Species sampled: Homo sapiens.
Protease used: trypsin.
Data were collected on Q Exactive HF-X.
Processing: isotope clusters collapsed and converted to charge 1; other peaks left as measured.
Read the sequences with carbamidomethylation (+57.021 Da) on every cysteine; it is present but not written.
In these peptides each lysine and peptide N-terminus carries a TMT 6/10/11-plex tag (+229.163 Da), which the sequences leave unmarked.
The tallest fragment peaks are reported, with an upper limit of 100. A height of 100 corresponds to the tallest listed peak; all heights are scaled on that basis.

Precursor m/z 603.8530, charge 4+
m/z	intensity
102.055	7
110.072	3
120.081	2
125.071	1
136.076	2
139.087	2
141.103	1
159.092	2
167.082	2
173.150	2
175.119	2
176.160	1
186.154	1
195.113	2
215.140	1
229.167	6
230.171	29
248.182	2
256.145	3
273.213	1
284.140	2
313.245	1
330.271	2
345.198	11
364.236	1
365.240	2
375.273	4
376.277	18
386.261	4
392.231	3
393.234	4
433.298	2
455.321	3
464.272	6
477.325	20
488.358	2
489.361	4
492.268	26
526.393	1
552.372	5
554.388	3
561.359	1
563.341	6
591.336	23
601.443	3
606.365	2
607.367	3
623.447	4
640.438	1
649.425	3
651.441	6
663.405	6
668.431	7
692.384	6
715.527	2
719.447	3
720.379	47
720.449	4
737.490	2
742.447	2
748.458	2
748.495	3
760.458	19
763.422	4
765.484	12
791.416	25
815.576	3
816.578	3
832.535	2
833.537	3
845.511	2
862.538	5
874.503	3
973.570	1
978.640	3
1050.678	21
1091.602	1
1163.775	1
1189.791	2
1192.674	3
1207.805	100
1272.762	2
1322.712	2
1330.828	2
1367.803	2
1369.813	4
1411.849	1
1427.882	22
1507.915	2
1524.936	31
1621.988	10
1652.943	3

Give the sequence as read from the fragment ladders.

The precursor ion (m/z 603.8530, charge 4+) has a neutral mass of 2411.383 Da.

Starting from water plus a proton (19.018), the y series reads from the C-terminus:
y1 376.277: +357.259 = K(+229.16)
y2 477.325: +101.048 = T
y3 663.405: +186.080 = W
y4 760.458: +97.053 = P
y5 874.503: +114.045 = N
y6 973.570: +99.067 = V
y7 1330.828: +357.258 = K(+229.16)
y8 1427.882: +97.054 = P
y9 1524.936: +97.054 = P
y10 1621.988: +97.052 = P
Whole peptide (MH+) minus the last y ion: 790.40 = residues left unassigned

Here is the b series, read from the N-terminus and starting from a proton (1.007):
b1 345.198: +344.191 = D with the terminal +229.16
b2 492.268: +147.070 = F
b3 591.336: +99.068 = V
b4 720.379: +129.043 = E
b5 791.416: +71.037 = A
b? 1652.943: +861.527 = residues left unassigned

Assigned peptide DFVEAPPPKVNPWTK, theoretical mass 2411.382 Da.

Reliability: 0.99
Explained peaks: 102.055 = imm. E, 120.081 = imm. F, 159.092 = imm. W, 195.113 = int PP, 230.171 = cleaved tag, 256.145 = int PW-CO, 284.140 = int PW, 345.198 = b1, 376.277 = y1, 455.321 = int PK, 464.272 = a2, 477.325 = y2, 492.268 = b2, 552.372 = int PPK, 554.388 = int PKV, 563.341 = a3, 591.336 = b3, 649.425 = int PPPK, 651.441 = int PPKV, 663.405 = y3, 668.431 = int PKVN, 692.384 = a4, 720.379 = b4, 742.447 = y4-H2O, 748.495 = int PPPKV, 760.458 = y4, 763.422 = a5, 765.484 = int PPKVN, 791.416 = b5, 862.538 = int PPPKVN, 874.503 = y5, 973.570 = y6, 1330.828 = y7, 1427.882 = y8, 1507.915 = y9-NH3, 1524.936 = y9, 1621.988 = y10, 1652.943 = b11